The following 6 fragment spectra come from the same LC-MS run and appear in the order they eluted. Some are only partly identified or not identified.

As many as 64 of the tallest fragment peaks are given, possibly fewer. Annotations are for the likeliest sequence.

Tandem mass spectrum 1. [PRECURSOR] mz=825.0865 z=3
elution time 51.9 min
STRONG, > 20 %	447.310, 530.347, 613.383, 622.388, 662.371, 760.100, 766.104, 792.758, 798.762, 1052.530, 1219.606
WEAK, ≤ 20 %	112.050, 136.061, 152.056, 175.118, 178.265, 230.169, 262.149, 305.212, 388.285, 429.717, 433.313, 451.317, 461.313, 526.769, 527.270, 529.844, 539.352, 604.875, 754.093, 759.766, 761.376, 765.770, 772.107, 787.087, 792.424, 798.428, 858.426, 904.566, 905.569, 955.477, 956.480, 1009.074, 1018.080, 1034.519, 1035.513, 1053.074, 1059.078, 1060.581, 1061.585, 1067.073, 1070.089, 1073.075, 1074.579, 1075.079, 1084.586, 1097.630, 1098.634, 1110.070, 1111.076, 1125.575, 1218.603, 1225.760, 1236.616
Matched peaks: y10 (1052.530); b4-H3PO4²⁺ (530.347); b6-H3PO4²⁺ (662.371); y12-H3PO4+i (1219.606); b2²⁺ (447.310); y2 (262.149); y12-H3PO4 (1218.603); y9+i (956.480); y9 (955.477); y10-NH3 (1035.513); y8 (858.426); y10-H2O (1034.519); y1 (175.118); prec-H3PO4³⁺ (792.424); y10²⁺+i (527.270); intact tag (305.212); y10²⁺ (526.769); b1 (461.313); y8²⁺ (429.717); y7 (761.376)
Proposed sequence: [+304.2071]-RK[+304.2071]PS[+79.9663]PS[+79.9663]PPPPTATESR
Reliability: confident
Could also be: n/a
Monoisotopic mass: 2472.2424 Da | Residues the ladder does not order: P3-S6, P10-E14

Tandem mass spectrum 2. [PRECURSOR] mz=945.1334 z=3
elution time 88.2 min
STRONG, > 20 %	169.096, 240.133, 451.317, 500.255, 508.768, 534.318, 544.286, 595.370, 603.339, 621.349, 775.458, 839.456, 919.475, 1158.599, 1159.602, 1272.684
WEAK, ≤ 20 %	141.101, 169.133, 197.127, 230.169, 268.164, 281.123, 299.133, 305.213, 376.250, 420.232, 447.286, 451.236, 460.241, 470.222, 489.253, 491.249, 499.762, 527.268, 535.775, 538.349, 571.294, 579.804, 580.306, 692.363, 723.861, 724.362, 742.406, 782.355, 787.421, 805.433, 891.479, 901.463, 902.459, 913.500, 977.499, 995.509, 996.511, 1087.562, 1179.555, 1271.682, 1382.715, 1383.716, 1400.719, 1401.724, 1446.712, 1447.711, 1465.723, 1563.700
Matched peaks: b7 (919.475); b4 (621.349); internal PAA (240.133); y3 (595.370); b10+i (1159.602); y5 (839.456); y1 (451.317); b10 (1158.599); y5-CH4SO (775.458); internal PA (169.096); b4-H2O (603.339); b11+i (1272.684); b3 (534.318); b11 (1271.682); internal PV (197.127); b2 (447.286); b6 (805.433); internal PSN-H2O (281.123); y5²⁺ (420.232); b1 (376.250); internal PV-CO (169.133); b9 (1087.562); internal PSN (299.133); internal PVASD (470.222); internal PVA (268.164); b6-H2O (787.421); b7-H2O+i (902.459); b7-H2O (901.463); a7 (891.479); y2 (538.349); internal PA-CO (141.101); y7-H3PO4+i (996.511); intact tag (305.213); y7-H3PO4 (995.509); y4 (742.406)
Proposed sequence: [+304.2071]-AASSPSNPAALPVASDSS[+79.9663]PM[+15.9949]GSK[+304.2071]
Reliability: leaning
Could also be: [+304.2071]-AASSPSNPAALPVASDS[+79.9663]SPM[+15.9949]GSK[+304.2071], doubtful; [+304.2071]-AASSPSNPAALPVAS[+79.9663]DSSPM[+15.9949]GSK[+304.2071], doubtful
Positional isomers that this scan does not fully resolve.

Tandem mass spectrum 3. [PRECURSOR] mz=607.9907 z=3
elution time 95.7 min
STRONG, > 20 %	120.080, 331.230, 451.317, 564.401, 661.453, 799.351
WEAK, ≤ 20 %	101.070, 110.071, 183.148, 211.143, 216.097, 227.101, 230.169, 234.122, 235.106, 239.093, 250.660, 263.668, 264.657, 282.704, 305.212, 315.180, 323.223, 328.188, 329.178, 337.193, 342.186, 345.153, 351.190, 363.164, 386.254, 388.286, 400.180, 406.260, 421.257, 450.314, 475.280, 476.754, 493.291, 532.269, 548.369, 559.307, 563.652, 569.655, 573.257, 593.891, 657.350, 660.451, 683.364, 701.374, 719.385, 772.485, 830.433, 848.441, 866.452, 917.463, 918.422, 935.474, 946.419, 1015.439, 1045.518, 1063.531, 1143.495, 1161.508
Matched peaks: y3 (661.453); y1 (451.317); b4 (799.351); y3²⁺ (331.230); F immonium (120.080); y2 (564.401); b2-H3PO4 (475.280); internal PL-CO (183.148); b4-H3PO4 (701.374); intact tag (305.212); b6-H2O (1015.439); b7-H3PO4 (1063.531); b5 (946.419); y4-NH3 (772.485); internal SQ (216.097); b1 (406.260); Q immonium (101.070); internal FSQ-H2O (345.153); b2 (573.257); b7-H2O (1143.495); internal PL (211.143); internal FS (235.106); internal PE (227.101); b6-H3PO4 (935.474); y2²⁺ (282.704); a5 (918.422); b5-H3PO4 (848.441); b7 (1161.508); internal FSQ (363.164)
Proposed sequence: [+304.2071]-TS[+79.9663]PEFSQPLK[+304.2071]
Reliability: confident
Could also be: n/a
Monoisotopic mass: 1820.9571 Da | Residues the ladder does not order: P3-E4, S6-Q7

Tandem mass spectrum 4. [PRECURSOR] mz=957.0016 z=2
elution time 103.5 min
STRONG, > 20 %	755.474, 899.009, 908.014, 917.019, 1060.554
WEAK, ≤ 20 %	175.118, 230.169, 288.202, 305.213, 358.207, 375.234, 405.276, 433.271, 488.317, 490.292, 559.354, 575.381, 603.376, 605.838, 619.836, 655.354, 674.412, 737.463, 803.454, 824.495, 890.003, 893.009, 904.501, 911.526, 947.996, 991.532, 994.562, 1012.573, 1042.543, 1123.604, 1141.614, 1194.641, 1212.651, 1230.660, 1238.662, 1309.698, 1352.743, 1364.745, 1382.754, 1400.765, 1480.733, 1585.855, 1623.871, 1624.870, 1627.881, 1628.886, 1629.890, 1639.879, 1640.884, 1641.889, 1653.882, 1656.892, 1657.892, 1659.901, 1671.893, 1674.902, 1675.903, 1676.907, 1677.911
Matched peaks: -
Proposed sequence: unidentified

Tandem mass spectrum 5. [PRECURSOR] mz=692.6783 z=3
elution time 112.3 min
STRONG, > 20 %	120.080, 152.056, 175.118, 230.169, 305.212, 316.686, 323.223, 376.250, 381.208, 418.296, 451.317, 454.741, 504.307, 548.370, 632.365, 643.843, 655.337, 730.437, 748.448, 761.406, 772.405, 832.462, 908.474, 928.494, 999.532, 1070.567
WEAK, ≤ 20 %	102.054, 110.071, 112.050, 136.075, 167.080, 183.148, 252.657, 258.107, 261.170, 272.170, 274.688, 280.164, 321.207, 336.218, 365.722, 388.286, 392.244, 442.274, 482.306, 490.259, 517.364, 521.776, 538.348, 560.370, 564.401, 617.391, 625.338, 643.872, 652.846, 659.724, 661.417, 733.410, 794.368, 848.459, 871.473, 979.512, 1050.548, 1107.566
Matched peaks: b4 (761.406); y7-H3PO4 (772.405); F immonium (120.080); y9-H3PO4 (928.494); y10-H3PO4 (999.532); b2 (504.307); b3 (632.365); y1 (175.118); intact tag (305.212); b1 (376.250); y11-H3PO4 (1070.567); b5 (908.474); y4 (442.274); y6-H3PO4 (625.338); y8-H3PO4 (871.473); b8 (1107.566); internal QE (258.107); E immonium (102.054); a4 (733.410); b7 (1050.548); b6 (979.512)
Proposed sequence: [+304.2071]-AQQEFAAGVFS[+79.9663]NPAVR
Reliability: fairly confident
Could also be: n/a
Monoisotopic mass: 2075.0162 Da | Residues the ladder does not order: V9-N12, P13-V15

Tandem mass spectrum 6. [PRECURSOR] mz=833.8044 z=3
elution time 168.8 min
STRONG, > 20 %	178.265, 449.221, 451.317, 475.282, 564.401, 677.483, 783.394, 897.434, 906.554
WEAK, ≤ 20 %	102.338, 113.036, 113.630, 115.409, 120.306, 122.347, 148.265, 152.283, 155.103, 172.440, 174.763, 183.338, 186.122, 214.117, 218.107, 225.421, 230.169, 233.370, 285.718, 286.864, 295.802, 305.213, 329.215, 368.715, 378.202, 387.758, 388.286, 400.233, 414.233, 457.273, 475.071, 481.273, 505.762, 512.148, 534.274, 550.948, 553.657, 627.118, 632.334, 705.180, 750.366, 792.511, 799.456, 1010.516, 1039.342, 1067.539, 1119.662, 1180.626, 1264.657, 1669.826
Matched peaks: y1 (451.317); y2 (564.401); b4 (783.394); b5 (897.434); y5 (906.554); b2-H3PO4 (475.282); y3 (677.483); b6 (1010.516); y4 (792.511); y7 (1119.662); b7 (1067.539); intact tag (305.213); internal VN (214.117); b8 (1180.626); b5-H3PO4 (799.456); internal TVNV (414.233); y4-H2O²⁺ (387.758); internal VN-CO (186.122)
Proposed sequence: [+304.2071]-TS[+79.9663]PINLGLTVNVNDLLK[+304.2071]
Reliability: fairly confident
Could also be: n/a
Monoisotopic mass: 2498.4006 Da | Residues the ladder does not order: T1-I4, T9-V10, N11-V12

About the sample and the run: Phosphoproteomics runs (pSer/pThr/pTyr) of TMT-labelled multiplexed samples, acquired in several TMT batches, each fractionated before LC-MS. Recorded for this sample: fraction: 1. Digestion protease: trypsin. Fragmentation: HCD.